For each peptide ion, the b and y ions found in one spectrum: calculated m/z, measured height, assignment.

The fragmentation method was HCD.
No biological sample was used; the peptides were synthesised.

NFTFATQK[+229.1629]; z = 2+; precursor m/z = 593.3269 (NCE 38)
262.119 579 = b(2);
363.166 220 = b(3);
376.276 849 = y(1);
504.334 509 = y(2);
581.272 30 = b(5);
605.382 999 = y(3);
676.419 939 = y(4);
823.488 490 = y(5);
924.535 270 = y(6)

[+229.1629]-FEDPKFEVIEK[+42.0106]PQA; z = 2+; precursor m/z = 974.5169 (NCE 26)
218.114 40 = y(2);
315.166 999 = y(3);
485.272 110 = y(4);
611.321 10 = b(8)^2;
614.314 10 = y(5);
667.863 10 = b(9)^2;
727.398 10 = y(6);
817.437 80 = b(11)^2;
846.456 30 = b(5);
865.964 10 = b(12)^2;
993.524 20 = b(6);
1122.567 30 = b(7);
1221.635 50 = b(8);
1334.719 60 = b(9);
1463.762 40 = b(10);
1633.867 110 = b(11)

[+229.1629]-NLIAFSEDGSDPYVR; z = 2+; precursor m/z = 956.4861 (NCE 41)
175.119 260 = y(1);
274.187 30 = y(2);
344.213 440 = b(1);
437.251 10 = y(3);
457.297 340 = b(2);
534.303 999 = y(4);
570.381 200 = b(3);
641.418 150 = b(4);
788.487 50 = b(5);
793.384 70 = y(7);
875.519 20 = b(6);
1119.588 20 = b(8);
1378.669 30 = b(11)

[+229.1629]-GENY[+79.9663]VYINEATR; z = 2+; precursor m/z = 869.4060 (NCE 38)
175.119 999 = y(1);
276.167 190 = y(2);
287.192 370 = b(1);
347.204 709 = y(3);
416.234 460 = b(2);
476.246 240 = y(4);
530.277 400 = b(3);
590.289 370 = y(5);
703.373 200 = y(6);
773.307 509 = b(4);
866.437 250 = y(7);
872.375 669 = b(5);
965.505 160 = y(8);
1035.439 519 = b(6);
1148.523 170 = b(7);
1208.535 60 = y(9);
1262.566 80 = b(8);
1322.578 60 = y(10);
1391.608 60 = b(9);
1563.693 190 = b(11)